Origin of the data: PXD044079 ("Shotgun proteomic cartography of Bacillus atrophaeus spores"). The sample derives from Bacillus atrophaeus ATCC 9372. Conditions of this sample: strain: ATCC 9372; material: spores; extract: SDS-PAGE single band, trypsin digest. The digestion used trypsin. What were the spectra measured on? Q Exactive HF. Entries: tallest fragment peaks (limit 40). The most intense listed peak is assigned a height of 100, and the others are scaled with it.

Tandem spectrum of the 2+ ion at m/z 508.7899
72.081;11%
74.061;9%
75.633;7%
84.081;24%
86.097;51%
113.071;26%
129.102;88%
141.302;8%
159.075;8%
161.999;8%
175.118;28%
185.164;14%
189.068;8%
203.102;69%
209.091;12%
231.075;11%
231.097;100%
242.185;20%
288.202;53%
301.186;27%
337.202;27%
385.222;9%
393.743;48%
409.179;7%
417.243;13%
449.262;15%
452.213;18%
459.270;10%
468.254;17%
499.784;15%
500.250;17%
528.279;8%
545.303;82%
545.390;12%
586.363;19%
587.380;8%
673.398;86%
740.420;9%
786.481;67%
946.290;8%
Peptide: TEIKQELR
Confidence: confident
Modifications: none
Molecular formula: C43H77N13O15
Error: -0.9 ppm
Matched intensity: 66%
Cleavages seen: 6 of 7
Order not shown by the fragments: T1-E2
Explained peaks: {"74.061": "a1", "84.081": "immonium K-NH3", "86.097": "immonium L/I", "175.118": "y1", "203.102": "a2", "231.097": "b2", "242.185": "IK internal", "288.202": "y2", "337.202": "y5^2", "393.743": "y6^2", "417.243": "y3", "449.262": "y7-H2O^2", "499.784": "precursor-H2O^2", "528.279": "y4-NH3", "545.303": "y4", "673.398": "y5", "786.481": "y6"}